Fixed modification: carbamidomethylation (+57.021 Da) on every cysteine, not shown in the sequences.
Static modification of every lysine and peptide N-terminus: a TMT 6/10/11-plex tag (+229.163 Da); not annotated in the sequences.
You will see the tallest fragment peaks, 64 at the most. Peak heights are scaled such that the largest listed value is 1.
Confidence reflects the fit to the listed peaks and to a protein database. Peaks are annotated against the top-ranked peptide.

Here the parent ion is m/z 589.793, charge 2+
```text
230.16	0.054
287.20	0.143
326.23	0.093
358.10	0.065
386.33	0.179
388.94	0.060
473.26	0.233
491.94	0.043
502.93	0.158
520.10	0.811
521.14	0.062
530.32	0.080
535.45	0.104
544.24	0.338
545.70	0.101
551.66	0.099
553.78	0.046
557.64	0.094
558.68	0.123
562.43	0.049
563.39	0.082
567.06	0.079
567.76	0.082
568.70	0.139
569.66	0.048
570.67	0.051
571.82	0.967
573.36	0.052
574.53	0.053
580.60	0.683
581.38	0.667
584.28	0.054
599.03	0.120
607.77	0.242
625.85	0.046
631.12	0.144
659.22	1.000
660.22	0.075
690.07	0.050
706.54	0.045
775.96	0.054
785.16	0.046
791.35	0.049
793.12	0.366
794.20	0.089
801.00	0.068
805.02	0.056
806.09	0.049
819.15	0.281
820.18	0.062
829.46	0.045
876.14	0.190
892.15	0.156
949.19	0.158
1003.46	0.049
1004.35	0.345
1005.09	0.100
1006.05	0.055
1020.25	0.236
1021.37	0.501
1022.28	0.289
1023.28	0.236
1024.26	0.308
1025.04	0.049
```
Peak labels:
b5+	659.22
y4+	520.10
prec-H2O++	580.60
y7+	793.12
b8+	1004.35
b6+	819.15
b3+	473.26
b7+	876.14
b2+	386.33
y8+	892.15
b1+	287.20
y7+ isotope	794.20
b4+	530.32
b5+ isotope	660.22
a2+	358.10
y4+ isotope	521.14
b6+ isotope	820.18
a6+	791.35
Likeliest peptide: GVSGECGQR
Confidence: 0.99
Chemical formula: C43[13C]4H80N15[15N]O17S | Calculated monoisotopic mass: 1177.5713 Da | Share of listed intensity explained: 43% | Backbone bonds with an ion: 8 of 8 | Source protein: Alanine aminotransferase, mitochondrial (ALT1, P52893)

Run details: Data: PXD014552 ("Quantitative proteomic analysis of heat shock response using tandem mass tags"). Material from Saccharomyces cerevisiae was analysed. The fragment scans are low resolution (about ±0.5 m/z).